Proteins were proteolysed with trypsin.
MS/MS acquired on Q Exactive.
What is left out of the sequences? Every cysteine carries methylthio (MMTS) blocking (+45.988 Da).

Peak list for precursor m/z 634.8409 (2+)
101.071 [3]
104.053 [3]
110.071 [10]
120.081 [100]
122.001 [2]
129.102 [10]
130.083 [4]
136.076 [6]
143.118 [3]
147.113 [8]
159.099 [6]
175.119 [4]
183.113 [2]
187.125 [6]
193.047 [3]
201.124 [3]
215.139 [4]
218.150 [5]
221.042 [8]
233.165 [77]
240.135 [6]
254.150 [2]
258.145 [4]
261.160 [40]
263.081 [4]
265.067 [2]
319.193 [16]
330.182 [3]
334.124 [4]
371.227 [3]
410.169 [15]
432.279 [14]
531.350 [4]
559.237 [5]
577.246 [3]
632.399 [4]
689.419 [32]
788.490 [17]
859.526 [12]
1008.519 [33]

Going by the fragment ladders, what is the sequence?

Charge 2+ and m/z 634.8409 put the neutral mass of the precursor at 1267.667 Da.

From the C-terminus, the y series, with water plus one proton (19.018) as its origin:
y1 147.113: +128.095 = K
y2 218.150: +71.037 = A
y4 432.279: +214.129 = perhaps L/I + T (order unknown)
y5 531.350: +99.071 = V
y6 632.399: +101.049 = T
y7 689.419: +57.020 = G
y8 788.490: +99.071 = V
y9 859.526: +71.036 = A
y10 1008.519: +148.993 = C(+45.99)
Intact peptide (MH+) less the final y ion: 260.16 = perhaps F + L/I (order unknown)

What the steps support is <260.16>CAVGTV<214.129>AK; they leave the rest open.

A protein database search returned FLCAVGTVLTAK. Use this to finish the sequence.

260.16: FL, 260.152 by calculation
214.129: LT, 214.132 by calculation
Its calculated mass is 1267.667 Da, and the precursor gives 1267.667.

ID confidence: 0.99
Labelled peaks: 120.08 -> imm F, 129.10 -> y1-H2O, 147.11 -> y1, 193.05 -> int(CA-CO), 201.12 -> y2-NH3, 215.14 -> int(LT), 218.15 -> y2, 221.04 -> int(CA), 233.17 -> a2, 240.14 -> int(VGT-H2O), 258.15 -> int(VGT), 261.16 -> b2, 334.12 -> int(LCA), 371.23 -> int(GTVL), 432.28 -> y4, 531.35 -> y5, 632.40 -> y6, 689.42 -> y7, 788.49 -> y8, 859.53 -> y9, 1008.52 -> y10